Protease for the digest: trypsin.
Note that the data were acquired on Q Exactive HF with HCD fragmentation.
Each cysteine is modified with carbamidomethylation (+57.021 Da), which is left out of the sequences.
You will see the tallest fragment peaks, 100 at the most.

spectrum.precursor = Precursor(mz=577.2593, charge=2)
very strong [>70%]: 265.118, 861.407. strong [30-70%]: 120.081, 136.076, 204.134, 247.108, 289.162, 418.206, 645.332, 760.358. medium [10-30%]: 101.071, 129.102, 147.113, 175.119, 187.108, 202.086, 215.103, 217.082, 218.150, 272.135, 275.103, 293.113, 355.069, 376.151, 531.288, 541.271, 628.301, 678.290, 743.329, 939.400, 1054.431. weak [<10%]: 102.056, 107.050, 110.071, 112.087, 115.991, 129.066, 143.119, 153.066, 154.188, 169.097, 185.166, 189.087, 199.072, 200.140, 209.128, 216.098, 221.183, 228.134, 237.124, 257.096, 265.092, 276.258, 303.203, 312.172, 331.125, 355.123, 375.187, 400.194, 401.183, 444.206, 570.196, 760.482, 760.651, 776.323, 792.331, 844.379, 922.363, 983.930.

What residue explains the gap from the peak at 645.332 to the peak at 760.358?
The match is aspartate (D): gap 115.026, residue mass 115.027.

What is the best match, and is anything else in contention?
{"EYTDNLENR": 0.99}

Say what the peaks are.
102.06	a1
112.09	immonium R-NH3
136.08	immonium Y
175.12	y1
189.09	internal-TD-CO
199.07	internal-TD-H2O
200.14	internal-NL-CO
217.08	internal-TD
228.13	internal-NL
265.12	a2
272.14	y2-NH3
275.10	b2-H2O
289.16	y2
293.11	b2
331.13	internal-TDN
376.15	b3-H2O
400.19	y3-H2O
418.21	y3
444.21	internal-TDNL
531.29	y4
628.30	y5-NH3
645.33	y5
743.33	y6-NH3
760.36	y6
844.38	y7-NH3
861.41	y7

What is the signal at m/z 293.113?
The m/z 293.113 peak is b2, meaning the first 2 residues (EY), charge 1+.

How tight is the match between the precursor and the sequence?
The calculated m/z comes out at 577.2596, for an error of -0.6 ppm.